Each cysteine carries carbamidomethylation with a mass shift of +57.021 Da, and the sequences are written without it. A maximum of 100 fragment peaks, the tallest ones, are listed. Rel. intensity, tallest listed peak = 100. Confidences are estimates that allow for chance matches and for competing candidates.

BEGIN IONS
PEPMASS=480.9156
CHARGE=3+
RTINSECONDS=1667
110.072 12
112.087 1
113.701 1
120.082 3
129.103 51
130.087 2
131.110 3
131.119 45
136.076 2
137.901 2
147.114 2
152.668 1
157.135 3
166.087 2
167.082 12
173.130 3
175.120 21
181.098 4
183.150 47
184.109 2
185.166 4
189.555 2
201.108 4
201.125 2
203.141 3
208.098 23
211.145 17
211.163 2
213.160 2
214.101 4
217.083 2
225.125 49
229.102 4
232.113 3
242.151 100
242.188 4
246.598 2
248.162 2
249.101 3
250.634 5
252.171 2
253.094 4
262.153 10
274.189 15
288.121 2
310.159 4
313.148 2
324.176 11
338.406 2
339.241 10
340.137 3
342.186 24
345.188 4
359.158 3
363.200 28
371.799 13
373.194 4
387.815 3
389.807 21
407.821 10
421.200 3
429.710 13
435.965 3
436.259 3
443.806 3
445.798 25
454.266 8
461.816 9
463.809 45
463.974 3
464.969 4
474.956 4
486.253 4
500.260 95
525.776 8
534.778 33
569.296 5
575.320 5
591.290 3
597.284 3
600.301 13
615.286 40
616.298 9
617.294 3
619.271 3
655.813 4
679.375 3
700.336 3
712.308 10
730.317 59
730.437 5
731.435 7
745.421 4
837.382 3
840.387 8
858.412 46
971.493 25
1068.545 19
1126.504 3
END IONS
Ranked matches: {"LQMPLKDDHTSR": "confident"}
Modified residues: none; Error: +4.1 ppm; Intensity explained: 63%; Protein: General transcription and DNA repair factor IIH helicase/translocase subunit XPB (ERCC3, P19447); Protein positions: 63-74; Observed mass: 1439.725 Da; Residues whose order the peaks leave open: L1-Q2
Labelled peaks:
| m/z | ion |
|---|---|
| 175.120 | y1 |
| 262.153 | y2 |
| 363.200 | y3 |
| 500.260 | y4 |
| 250.634 | y4++ |
| 615.286 | y5 |
| 730.317 | y6 |
| 858.412 | y7 |
| 429.710 | y7++ |
| 971.493 | y8 |
| 486.253 | y8++ |
| 1068.545 | y9 |
| 534.778 | y9++ |
| 600.301 | y10++ |
| 242.151 | b2 |
| 373.194 | b3 |
| 345.188 | y3-H2O |
| 597.284 | y5-H2O |
| 712.308 | y6-H2O |
| 421.200 | y7-NH3++ |
| 525.776 | y9-H2O++ |
| 591.290 | y10-H2O++ |
| 655.813 | y11-NH3++ |
| 225.125 | b2-NH3 |
| 183.150 | int PL-CO |
| 201.108 | int MP-CO |
| 211.145 | int PL |
| 229.102 | int MP |
| 242.188 | int LK |
| 253.094 | int DH |
| 339.241 | int PLK |
| 342.186 | int MPL |
| 359.158 | int KDD |
| 454.266 | int PLKD |
| 569.296 | int PLKDD |
| 110.072 | H immonium |
| 112.087 | R-NH3 immonium |

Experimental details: Sampled organism(s): Homo sapiens. Peptides were produced with trypsin as the protease. MS2 fragmentation method: HCD.